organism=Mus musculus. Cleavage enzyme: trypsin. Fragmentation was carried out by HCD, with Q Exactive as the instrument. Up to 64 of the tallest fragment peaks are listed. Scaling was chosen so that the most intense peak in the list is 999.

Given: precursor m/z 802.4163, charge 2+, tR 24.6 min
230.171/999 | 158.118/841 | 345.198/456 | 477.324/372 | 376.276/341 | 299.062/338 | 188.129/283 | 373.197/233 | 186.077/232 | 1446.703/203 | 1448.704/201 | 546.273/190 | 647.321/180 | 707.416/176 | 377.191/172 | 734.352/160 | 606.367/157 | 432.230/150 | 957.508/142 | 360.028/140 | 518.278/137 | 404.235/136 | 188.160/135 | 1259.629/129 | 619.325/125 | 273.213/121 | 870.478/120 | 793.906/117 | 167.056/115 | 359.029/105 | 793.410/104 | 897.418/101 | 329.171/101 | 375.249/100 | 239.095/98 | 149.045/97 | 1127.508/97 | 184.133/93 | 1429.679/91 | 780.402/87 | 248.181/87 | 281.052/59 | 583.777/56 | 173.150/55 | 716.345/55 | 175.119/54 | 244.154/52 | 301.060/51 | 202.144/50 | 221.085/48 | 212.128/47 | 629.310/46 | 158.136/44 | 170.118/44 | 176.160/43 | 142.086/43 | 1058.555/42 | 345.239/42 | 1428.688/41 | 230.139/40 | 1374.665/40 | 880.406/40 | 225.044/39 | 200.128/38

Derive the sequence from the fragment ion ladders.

With a charge of 2+, the precursor at m/z 802.4163 amounts to 1602.818 Da as a neutral molecule.

Here is the y series, read from the C-terminus and starting from water plus a proton (19.018):
y1 376.276: +357.258 = K(+229.16)
y2 477.324: +101.048 = T
y3 606.367: +129.043 = E
y4 707.416: +101.049 = T
y5 870.478: +163.062 = Y
y6 957.508: +87.030 = S
y7 1058.555: +101.047 = T
y9 1259.629: +201.074 = possibly N + S (order not shown)
Difference between MH+ and the last y ion: 344.20 = D with the terminal +229.16

From a start of one proton (1.007), the b ions read from the N-terminal end:
b1 345.198: +344.191 = D with the terminal +229.16
b2 432.230: +87.032 = S
b3 546.273: +114.043 = N
b4 647.321: +101.048 = T
b5 734.352: +87.031 = S
b6 897.418: +163.066 = Y
b8 1127.508: +230.090 = possibly E + T, or M + V (order not shown)
From the last b ion up to MH+ less water: 458.31 = possibly K(+229.16) + T (order not shown)

It matches [+229.1629]-DSNTSYTETK[+229.1629], which is 1602.814 Da by calculation.

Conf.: 99%
Fragment assignments: 376.276: y1+ | 477.324: y2+ | 606.367: y3+ | 707.416: y4+ | 870.478: y5+ | 957.508: y6+ | 1058.555: y7+ | 1259.629: y9+ | 345.198: b1+ | 432.230: b2+ | 546.273: b3+ | 647.321: b4+ | 734.352: b5+ | 897.418: b6+ | 1127.508: b8+ | 629.310: b4-H2O+ | 716.345: b5-H2O+ | 404.235: a2+ | 518.278: a3+ | 619.325: a4+ | 793.410: parent-H2O++ | 793.906: parent-NH3++ | 230.171: whole tag